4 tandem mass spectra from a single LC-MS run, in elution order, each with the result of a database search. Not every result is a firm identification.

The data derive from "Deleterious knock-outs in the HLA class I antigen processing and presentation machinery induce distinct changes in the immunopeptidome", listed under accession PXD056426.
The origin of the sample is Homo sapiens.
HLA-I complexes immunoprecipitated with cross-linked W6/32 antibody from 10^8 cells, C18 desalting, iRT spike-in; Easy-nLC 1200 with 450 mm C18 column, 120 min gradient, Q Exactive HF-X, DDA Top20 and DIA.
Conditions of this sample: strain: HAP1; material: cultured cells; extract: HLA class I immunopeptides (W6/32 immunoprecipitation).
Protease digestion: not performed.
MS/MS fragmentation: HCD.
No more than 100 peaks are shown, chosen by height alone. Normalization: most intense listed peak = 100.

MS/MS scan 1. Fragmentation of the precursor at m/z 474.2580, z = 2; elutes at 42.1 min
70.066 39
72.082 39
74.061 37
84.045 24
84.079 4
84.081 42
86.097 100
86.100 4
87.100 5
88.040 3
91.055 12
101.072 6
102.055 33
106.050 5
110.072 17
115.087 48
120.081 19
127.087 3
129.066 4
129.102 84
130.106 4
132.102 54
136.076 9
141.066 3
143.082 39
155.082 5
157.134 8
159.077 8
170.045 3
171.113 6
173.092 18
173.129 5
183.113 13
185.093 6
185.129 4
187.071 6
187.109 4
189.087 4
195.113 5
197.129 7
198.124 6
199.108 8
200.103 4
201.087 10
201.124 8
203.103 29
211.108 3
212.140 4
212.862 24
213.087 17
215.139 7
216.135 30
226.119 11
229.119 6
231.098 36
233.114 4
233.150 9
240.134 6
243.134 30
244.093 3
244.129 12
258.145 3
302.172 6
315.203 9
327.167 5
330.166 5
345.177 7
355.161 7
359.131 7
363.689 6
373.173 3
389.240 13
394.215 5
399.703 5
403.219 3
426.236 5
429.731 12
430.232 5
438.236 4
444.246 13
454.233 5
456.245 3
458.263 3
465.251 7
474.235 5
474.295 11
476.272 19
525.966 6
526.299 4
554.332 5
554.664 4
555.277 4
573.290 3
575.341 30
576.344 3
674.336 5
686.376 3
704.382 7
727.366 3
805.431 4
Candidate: AATEVSKEL (prob. 95%)
Monoisotopic mass: 946.4971 Da; Precursor error: +4.6 ppm; Bonds covered: 6 of 8; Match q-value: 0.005; Source protein: A-kinase anchor protein 12 (AKAP12, Q02952); Observed mass: 946.501 Da
Explained peaks: y1 132.102; y3 389.240; y4 476.272; y5 575.341; y6 704.382; y7 805.431; y7^2+ 403.219; b2 143.082; b3 244.129; b4 373.173; y2-H2O 243.134; y4-H2O 458.263; y6-H2O 686.376; y7-H2O^2+ 394.215; y8-H2O^2+ 429.731; b3-H2O 226.119; b4-H2O 355.161; b5-H2O 454.233; b8-H2O^2+ 399.703; a2 115.087; a3 216.135; a4 345.177; prec-H2O^2+ 465.251; internal VSK 315.203; internal TEV 330.166; internal EVSK 444.246; V immonium 72.082; T immonium 74.061; E-H2O immonium 84.045; K-NH3 immonium 84.081; L/I immonium 86.097; E immonium 102.055; L/I immonium 13C 87.100; y8-H2O^2+ 13C 430.232; y5 13C 576.344

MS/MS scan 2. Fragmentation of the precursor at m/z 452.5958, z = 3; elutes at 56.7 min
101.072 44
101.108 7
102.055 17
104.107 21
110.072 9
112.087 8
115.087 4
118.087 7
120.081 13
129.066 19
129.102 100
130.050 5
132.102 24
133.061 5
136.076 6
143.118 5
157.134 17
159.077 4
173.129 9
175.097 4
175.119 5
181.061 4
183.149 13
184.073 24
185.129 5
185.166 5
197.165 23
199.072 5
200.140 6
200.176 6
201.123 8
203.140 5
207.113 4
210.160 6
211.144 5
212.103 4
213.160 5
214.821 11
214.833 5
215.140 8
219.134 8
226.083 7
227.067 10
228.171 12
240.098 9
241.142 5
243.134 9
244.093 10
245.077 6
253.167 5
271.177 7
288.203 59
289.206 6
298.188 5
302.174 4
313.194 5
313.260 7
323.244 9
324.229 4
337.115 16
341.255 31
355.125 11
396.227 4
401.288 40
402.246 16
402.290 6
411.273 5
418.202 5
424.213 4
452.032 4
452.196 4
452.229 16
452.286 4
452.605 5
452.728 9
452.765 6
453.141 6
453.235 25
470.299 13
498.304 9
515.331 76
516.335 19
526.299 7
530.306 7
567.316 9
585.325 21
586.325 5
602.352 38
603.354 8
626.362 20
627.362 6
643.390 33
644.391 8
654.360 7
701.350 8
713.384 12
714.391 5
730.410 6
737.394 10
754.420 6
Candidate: KVLEDQQNIRL (prob. 99%)
Monoisotopic mass: 1354.7569 Da; Precursor error: +6.4 ppm; Bonds covered: 9 of 10; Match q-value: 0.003; Source protein: F-box only protein 32 (FBXO32, Q969P5); Observed mass: 1354.766 Da
Explained peaks: y1 132.102; y2 288.203; y3 401.288; y4 515.331; y5 643.390; b2 228.171; b3 341.255; b4 470.299; b5 585.325; b6 713.384; y2-NH3 271.177; y4-NH3 498.304; y5-NH3 626.362; y6-NH3 754.420; b2-H2O 210.160; b2-NH3 211.144; b3-H2O 323.244; b3-NH3 324.229; b5-H2O 567.316; a1 101.108; a2 200.176; a3 313.260; Q immonium 101.072; E immonium 102.055; R-NH3 immonium 112.087; y2 13C 289.206; y3 13C 402.290; y4 13C 516.335; b5 13C 586.325; y5-NH3 13C 627.362; y5 13C 644.391; b6 13C 714.391

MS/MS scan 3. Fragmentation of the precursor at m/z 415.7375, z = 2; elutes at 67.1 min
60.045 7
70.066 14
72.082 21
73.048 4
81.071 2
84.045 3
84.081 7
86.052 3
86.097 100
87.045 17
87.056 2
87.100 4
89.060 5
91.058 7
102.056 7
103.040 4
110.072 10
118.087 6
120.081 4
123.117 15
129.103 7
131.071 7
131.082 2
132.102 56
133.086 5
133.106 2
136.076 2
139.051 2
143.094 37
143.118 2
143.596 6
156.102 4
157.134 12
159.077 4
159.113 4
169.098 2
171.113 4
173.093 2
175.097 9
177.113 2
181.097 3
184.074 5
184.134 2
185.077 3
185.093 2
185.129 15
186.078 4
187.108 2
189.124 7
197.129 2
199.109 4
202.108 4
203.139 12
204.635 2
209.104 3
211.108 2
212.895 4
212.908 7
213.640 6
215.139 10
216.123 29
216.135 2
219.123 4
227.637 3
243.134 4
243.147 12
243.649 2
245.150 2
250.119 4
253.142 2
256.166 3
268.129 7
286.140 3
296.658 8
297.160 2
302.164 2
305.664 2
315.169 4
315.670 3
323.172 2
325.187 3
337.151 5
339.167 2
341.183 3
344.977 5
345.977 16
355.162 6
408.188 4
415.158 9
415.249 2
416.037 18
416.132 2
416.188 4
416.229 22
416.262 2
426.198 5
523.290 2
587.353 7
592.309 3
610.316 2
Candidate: unidentified
Observed mass: 829.460 Da

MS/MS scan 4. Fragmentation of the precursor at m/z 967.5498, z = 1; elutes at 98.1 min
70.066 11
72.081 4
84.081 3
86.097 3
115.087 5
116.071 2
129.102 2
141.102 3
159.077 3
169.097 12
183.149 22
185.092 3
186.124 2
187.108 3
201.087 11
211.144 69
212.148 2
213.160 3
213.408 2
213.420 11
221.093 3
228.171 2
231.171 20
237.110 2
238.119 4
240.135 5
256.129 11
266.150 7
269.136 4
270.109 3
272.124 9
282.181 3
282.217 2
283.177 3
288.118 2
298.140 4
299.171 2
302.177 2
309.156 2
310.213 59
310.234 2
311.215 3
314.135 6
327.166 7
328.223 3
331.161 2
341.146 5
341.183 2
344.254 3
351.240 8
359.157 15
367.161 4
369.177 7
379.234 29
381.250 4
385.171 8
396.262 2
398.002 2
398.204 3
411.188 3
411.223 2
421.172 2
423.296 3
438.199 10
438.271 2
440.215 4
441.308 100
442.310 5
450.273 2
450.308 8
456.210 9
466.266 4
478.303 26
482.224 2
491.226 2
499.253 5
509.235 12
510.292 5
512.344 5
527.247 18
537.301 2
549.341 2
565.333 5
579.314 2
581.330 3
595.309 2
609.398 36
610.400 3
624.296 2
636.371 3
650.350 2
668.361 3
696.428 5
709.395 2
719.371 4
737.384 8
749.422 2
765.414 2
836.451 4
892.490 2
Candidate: AEASPAPLVL (prob. 99%)
Monoisotopic mass: 966.5386 Da; Precursor error: +4.1 ppm; Bonds covered: 8 of 9; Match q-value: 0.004; Source protein: Leucine-rich repeat and fibronectin type-III domain-containing protein 4 (LRFN4, Q6PJG9); Observed mass: 966.543 Da
Explained peaks: y2 231.171; y3 344.254; y4 441.308; y5 512.344; y6 609.398; y7 696.428; b2 201.087; b3 272.124; b4 359.157; b5 456.210; b6 527.247; b7 624.296; b8 737.384; b9 836.451; y2-H2O 213.160; y4-H2O 423.296; b5-H2O 438.199; b6-H2O 509.235; b8-H2O 719.371; a4 331.161; a6 499.253; internal ASP-H2O 238.119; internal ASP 256.129; internal PAP 266.150; internal EAS-H2O 270.109; internal APL 282.181; internal EAS 288.118; internal PLV 310.213; internal ASPA 327.166; internal PAPL 379.234; internal APLV 381.250; internal EASP 385.171; internal PAPLV 478.303; P immonium 70.066; V immonium 72.081; L/I immonium 86.097; internal PLV 13C 311.215; y4 13C 442.310; y6 13C 610.400